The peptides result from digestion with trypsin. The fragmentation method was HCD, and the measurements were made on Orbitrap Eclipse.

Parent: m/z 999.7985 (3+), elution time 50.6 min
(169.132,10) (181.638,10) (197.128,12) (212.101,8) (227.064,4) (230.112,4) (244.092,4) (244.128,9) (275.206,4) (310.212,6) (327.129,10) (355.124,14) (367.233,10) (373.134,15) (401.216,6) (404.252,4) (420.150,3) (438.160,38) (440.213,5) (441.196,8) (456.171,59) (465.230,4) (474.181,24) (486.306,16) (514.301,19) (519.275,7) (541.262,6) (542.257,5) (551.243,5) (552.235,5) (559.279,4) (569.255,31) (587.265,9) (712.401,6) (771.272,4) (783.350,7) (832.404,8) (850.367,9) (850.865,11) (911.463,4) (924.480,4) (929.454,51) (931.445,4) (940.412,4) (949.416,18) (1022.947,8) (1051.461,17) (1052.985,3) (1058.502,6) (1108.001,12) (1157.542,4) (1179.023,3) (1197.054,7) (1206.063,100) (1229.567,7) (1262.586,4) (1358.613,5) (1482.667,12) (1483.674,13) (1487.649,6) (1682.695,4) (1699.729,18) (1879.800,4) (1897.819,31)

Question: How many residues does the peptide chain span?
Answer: The peptide is 27 residues long.

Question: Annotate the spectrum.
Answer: 275.206 y2, 404.252 y3, 519.275 y4, 832.404 y7, 929.454 y8, 465.230 y8²⁺, 1058.502 y9, 1229.567 y11, 1358.613 y12, 1487.649 y13, 1699.729 y15, 850.367 y15²⁺, 1897.819 y17, 949.416 y17²⁺, 1022.947 y18²⁺, 1051.461 y19²⁺, 1108.001 y20²⁺, 1157.542 y21²⁺, 1206.063 y22²⁺, 373.134 b3, 474.181 b4, 587.265 b5, 1682.695 y15-NH3, 1879.800 y17-H2O, 940.412 y17-H2O²⁺, 1197.054 y22-H2O²⁺, 227.064 b2-H2O, 355.124 b3-H2O, 456.171 b4-H2O, 569.255 b5-H2O, 169.132 PV-CO internal, 197.128 PV internal, 212.101 QT-H2O internal, 230.112 QT internal, 244.092 DQ internal, 310.212 IPV internal, 367.233 PVIG internal, 514.301 PVIGF internal, 850.865 y15²⁺ 13C

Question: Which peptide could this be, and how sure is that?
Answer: EDQTIPVIGFPTPDEEGNEPPTDDEKK
Certainty: confident, 99%

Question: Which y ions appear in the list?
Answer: y2, y3, y4, y7, y8, y9, y11, y12, y13, y15, y17, y18, y19, y20, y21 and y22.

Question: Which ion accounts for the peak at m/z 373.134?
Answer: The annotation at m/z 373.134 is b3, which stands for the first 3 residues (EDQ), charge 1+.

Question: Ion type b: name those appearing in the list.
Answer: b3, b4 and b5.

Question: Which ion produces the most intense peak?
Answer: Identity of m/z 1206.063: y22²⁺ - the last 22 residues (PVIGFPTPDEEGNEPPTDDEKK), charge 2+.